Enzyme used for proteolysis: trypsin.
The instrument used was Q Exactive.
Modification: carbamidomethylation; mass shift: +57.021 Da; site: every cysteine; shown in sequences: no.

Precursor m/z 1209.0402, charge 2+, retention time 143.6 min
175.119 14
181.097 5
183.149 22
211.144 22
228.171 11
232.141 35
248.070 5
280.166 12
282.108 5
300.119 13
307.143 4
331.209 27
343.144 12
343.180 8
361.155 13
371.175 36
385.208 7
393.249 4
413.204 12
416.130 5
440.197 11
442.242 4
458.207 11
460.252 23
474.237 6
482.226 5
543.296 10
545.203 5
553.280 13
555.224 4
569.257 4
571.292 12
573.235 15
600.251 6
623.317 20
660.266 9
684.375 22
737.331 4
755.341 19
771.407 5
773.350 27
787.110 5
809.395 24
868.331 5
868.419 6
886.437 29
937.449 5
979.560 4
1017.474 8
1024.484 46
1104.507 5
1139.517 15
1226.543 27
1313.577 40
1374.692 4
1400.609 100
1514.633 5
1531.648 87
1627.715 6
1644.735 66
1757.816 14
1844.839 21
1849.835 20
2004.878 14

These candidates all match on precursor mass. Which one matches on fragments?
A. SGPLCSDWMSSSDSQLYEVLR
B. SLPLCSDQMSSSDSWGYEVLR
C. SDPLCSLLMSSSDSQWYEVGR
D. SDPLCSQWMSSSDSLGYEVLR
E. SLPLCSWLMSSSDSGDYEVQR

Selected: C, SDPLCSLLMSSSDSQWYEVGR. Ion matches (b and y): 1 for A, 4 for B, 25 for C, 8 for D and 2 for E.

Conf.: very high, 99%
Fragment ions:
y1 175.119
y2 232.141
y3 331.209
y4 460.252
y5 623.317
y6 809.395
y7 937.449
y8 1024.484
y9 1139.517
y10 1226.543
y11 1313.577
y12 1400.609
y13 1531.648
y14 1644.735
y15 1757.816
y16 1844.839
y17 2004.878
b3 300.119
b4 413.204
b5 573.235
b6 660.266
b7 773.350
b8 886.437
b9 1017.474
b10 1104.507
y4-18 442.242
y13-17 1514.633
y14-17 1627.715
b3-18 282.108
b5-18 555.224
b7-18 755.341
b8-18 868.419
a4 385.208
int. PL-28 183.149
int. PL 211.144
int. CS 248.070
int. LCS-18 343.144
int. LCS 361.155
int. PLC 371.175
int. PLCS 458.207
int. LCSL 474.237
int. PLCSL 571.292
int. PLCSLL 684.375